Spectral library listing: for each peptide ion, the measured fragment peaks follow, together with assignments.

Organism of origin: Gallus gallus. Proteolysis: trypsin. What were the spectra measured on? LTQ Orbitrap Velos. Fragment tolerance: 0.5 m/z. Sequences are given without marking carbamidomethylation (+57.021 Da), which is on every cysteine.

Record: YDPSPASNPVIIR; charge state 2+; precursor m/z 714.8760
282.18 [1]
288.19 [3] <y2>
359.18 [2]
401.35 [1] <y3>
445.19 [3] <b4-H2O>
463.22 [6] <b4>
475.13 [2]
483.91 [36] <y9^2+>
527.36 [3] <y10^2+>
532.32 [2]
534.27 [1]
566.98 [10] <y11-H2O^2+>
575.98 [100] <y11^2+>
597.46 [9] <y5>
598.71 [1]
633.28 [2]
634.13 [1]
648.44 [1]
649.56 [1]
779.33 [2]
780.37 [3] <y7-H2O>
781.40 [5] <y7-NH3>
782.61 [1]
798.52 [5] <y7>
799.52 [1] <y7 M+1>
804.45 [2]
832.51 [2]
833.62 [2]
869.53 [2] <y8>
893.54 [3]
894.42 [2]
966.63 [31] <y9>
967.61 [11] <y9 M+1>
1041.72 [2]
1053.89 [2]
1063.76 [2]
1064.60 [1]
1150.91 [3]
1151.87 [2]
1254.50 [1]
Match probability: 99%